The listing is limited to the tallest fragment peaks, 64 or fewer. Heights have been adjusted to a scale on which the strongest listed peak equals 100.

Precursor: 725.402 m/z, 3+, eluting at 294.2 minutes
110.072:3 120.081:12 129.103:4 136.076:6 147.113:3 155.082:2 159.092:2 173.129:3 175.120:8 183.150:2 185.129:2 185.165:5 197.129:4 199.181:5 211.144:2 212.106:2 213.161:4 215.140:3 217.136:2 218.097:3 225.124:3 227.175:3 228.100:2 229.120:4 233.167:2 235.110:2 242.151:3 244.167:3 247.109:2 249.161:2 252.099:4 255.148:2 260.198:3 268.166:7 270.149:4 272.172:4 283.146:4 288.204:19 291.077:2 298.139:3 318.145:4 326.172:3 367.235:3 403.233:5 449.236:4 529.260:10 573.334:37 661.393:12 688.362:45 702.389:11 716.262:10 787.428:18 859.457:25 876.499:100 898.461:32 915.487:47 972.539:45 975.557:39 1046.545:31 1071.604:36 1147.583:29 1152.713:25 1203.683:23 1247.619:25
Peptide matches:
1) LVYTALPGIVTMQVDGLDIR (confidence 99%)
Monoisotopic mass: 2173.1817 Da | Cleavages seen: 11 of 19 | From protein: Amine-terminal region of chorein, A TM vesicle-mediated sorter (BN1205_091770, A0A125YS52) | Residues: 67-86 | Species: Toxoplasma gondii | Observed mass: 2173.184 Da | Residues the ladder does not order: L1-V2, Y3-L6, P7-V10, G16-L17
Identified fragments:
m/z 175.120: y1
m/z 288.204: y2
m/z 403.233: y3
m/z 573.334: y5
m/z 688.362: y6
m/z 787.428: y7
m/z 915.487: y8
m/z 1046.545: y9
m/z 1147.583: y10
m/z 213.161: b2
m/z 661.393: b6
m/z 898.461: y8-NH3
m/z 449.236: y8-H2O++
m/z 185.165: a2
m/z 268.166: internal-LPG
m/z 367.235: internal-PGIV
m/z 136.076: Y immonium

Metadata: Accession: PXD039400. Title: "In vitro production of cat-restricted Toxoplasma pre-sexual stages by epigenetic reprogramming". Organisms in this study: Homo sapiens and Toxoplasma gondii RH. Experimental condition: strain: RH AP2XII-1 mAID / AP2XI-2 mAID; material: infected human foreskin fibroblast cells; genotype: AP2XII-1 and AP2XI-2 conditional double knockdown (auxin-inducible degron); treatment: indole-3-acetic acid (AP2 depletion); time: 48 h; medium: DMEM with 10% fetal bovine serum. Proteins were cut into peptides with trypsin. Instrument = Q Exactive HF.